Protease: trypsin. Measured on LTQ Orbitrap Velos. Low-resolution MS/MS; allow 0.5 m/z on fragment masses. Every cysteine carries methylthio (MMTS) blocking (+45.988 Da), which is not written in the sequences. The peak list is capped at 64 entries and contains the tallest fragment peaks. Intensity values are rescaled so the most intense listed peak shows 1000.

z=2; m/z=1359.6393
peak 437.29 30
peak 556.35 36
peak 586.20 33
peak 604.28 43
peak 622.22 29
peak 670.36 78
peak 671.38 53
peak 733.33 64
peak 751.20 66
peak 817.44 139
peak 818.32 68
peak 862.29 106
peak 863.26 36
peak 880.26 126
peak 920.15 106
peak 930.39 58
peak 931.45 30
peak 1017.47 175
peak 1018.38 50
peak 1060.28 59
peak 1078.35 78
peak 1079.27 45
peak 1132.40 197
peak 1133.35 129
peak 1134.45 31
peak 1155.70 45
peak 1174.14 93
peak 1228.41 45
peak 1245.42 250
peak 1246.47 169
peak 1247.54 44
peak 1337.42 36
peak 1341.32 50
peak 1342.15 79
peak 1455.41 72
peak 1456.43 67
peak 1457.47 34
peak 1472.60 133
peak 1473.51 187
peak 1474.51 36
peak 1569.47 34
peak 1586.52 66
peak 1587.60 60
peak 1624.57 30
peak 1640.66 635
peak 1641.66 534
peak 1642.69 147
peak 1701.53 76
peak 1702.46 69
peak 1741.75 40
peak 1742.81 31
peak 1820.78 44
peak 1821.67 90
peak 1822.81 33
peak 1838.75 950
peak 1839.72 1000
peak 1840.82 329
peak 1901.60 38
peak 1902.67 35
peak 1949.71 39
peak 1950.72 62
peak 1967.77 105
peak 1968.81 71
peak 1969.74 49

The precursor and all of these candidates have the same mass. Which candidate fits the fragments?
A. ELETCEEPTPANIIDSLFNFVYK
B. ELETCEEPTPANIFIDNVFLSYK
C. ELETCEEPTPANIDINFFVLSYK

A = ELETCEEPTPANIIDSLFNFVYK.

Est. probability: 0.99
Fragment annotation: 556.35 y4 | 604.28 b5-H2O | 622.22 b5 | 670.36 y5 | 751.20 b6 | 817.44 y6 | 818.32 y6 M+1 | 862.29 b7-H2O or y15-H2O++ | 880.26 b7 | 920.15 y16++ | 930.39 y7 | 931.45 y7 M+1 | 1017.47 y8 | 1018.38 y8 M+1 | 1060.28 b9-H2O | 1078.35 b9 | 1079.27 b9 M+1 | 1132.40 y9 | 1133.35 y9 M+1 | 1174.14 y20++ | 1245.42 y10 | 1455.41 b13-H2O | 1472.60 y12 | 1473.51 b13 | 1474.51 b13 M+1 | 1569.47 b14-NH3 | 1586.52 b14 | 1587.60 b14 M+1 | 1640.66 y14 | 1641.66 y14 M+1 | 1701.53 b15 | 1702.46 b15 M+1 | 1741.75 y15 | 1742.81 y15 M+1 | 1820.78 y16-H2O | 1821.67 y16-NH3 | 1822.81 y16-NH3 M+1 | 1838.75 y16 | 1839.72 y16 M+1 | 1901.60 b17 | 1902.67 b17 M+1 | 1950.72 y17-NH3 | 1967.77 y17 | 1968.81 y17 M+1